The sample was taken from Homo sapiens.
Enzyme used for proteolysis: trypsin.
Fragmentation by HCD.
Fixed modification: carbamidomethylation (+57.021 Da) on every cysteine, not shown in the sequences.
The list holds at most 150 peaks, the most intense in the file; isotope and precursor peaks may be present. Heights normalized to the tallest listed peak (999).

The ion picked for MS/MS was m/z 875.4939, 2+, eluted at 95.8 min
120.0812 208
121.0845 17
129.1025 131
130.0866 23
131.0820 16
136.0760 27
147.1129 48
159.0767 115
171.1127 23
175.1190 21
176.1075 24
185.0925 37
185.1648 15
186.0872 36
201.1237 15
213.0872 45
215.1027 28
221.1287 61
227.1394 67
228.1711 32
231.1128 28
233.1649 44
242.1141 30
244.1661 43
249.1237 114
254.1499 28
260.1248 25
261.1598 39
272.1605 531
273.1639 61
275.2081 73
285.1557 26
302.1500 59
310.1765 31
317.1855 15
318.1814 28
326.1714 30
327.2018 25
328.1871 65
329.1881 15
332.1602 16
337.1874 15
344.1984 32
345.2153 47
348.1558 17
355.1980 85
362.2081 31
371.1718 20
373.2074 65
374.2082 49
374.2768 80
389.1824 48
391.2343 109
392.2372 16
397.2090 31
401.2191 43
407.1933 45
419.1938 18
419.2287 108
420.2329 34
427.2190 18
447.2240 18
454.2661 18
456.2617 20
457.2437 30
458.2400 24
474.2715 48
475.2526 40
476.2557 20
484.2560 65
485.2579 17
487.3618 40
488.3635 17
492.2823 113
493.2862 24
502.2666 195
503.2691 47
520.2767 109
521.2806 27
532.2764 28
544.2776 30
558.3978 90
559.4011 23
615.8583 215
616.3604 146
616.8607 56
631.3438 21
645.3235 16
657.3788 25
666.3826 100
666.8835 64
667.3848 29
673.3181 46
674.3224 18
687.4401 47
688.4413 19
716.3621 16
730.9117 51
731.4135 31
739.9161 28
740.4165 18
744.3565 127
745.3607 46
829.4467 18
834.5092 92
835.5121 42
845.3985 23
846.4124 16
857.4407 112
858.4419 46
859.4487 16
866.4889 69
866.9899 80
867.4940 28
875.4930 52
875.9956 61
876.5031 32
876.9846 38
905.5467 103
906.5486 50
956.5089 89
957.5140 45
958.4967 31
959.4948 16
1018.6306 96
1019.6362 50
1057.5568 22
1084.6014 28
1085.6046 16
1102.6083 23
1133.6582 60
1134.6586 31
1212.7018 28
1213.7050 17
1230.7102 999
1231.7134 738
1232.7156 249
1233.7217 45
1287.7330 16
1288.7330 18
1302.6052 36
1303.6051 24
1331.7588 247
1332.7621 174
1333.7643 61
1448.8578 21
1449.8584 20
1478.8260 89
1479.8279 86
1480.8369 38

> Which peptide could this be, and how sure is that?
TGLFTPDLAFEAIVKK (0.99)

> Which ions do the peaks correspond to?
120.0812,imm. F
121.0845,imm. F isotope
129.1025,y1-H2O
130.0866,y1-NH3
131.0820,a2
147.1129,y1
159.0767,b2
171.1127,int. GL
185.0925,int. PD-CO
213.0872,int. PD
221.1287,int. FT-CO
228.1711,int. VK
231.1128,int. FT-H2O
233.1649,int. LF-CO
244.1661,a3
249.1237,int. FT
254.1499,b3-H2O
261.1598,int. LF
272.1605,b3
273.1639,b3 isotope
275.2081,y2
318.1814,int. GLF
326.1714,int. PDL
344.1984,int. LFT-H2O
348.1558,int. AFE
362.2081,int. LFT
374.2768,y3
391.2343,a4
392.2372,a4 isotope
397.2090,int. PDLA
401.2191,b4-H2O
419.1938,int. AFEA
419.2287,b4
420.2329,b4 isotope
427.2190,int. TPDL
447.2240,int. DLAF
487.3618,y4
488.3635,y4 isotope
492.2823,a5
493.2862,a5 isotope
502.2666,b5-H2O
503.2691,b5-H2O isotope
520.2767,b5
521.2806,b5 isotope
544.2776,int. PDLAF
558.3978,y5
559.4011,y5 isotope
615.8583,y11++
616.3604,y11++ isotope
616.8607,y11++ 2nd isotope
657.3788,y12-H2O++
666.3826,y12++
666.8835,y12++ isotope
667.3848,y12++ 2nd isotope
673.3181,int. PDLAFE
674.3224,int. PDLAFE isotope
687.4401,y6
688.4413,y6 isotope
730.9117,y13-H2O++
731.4135,y13-H2O++ isotope
739.9161,y13++
740.4165,y13++ isotope
834.5092,y7
835.5121,y7 isotope
866.4889,parent-H2O++
866.9899,parent-H2O++ isotope
867.4940,parent-H2O++ 2nd isotope
875.4930,parent++
875.9956,parent++ isotope
876.5031,parent++ 2nd isotope
905.5467,y8
906.5486,y8 isotope
1018.6306,y9
1019.6362,y9 isotope
1133.6582,y10
1134.6586,y10 isotope
1212.7018,y11-H2O
1213.7050,y11-H2O isotope
1230.7102,y11
1231.7134,y11 isotope
1232.7156,y11 2nd isotope
1233.7217,y11 3rd isotope
1331.7588,y12
1332.7621,y12 isotope
1333.7643,y12 2nd isotope
1478.8260,y13
1479.8279,y13 isotope
1480.8369,y13 2nd isotope

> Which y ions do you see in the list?
y1, y2, y3, y4, y5, y6, y7, y8, y9, y10, y11, y12 and y13.

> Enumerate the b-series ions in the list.
b2, b3, b4 and b5.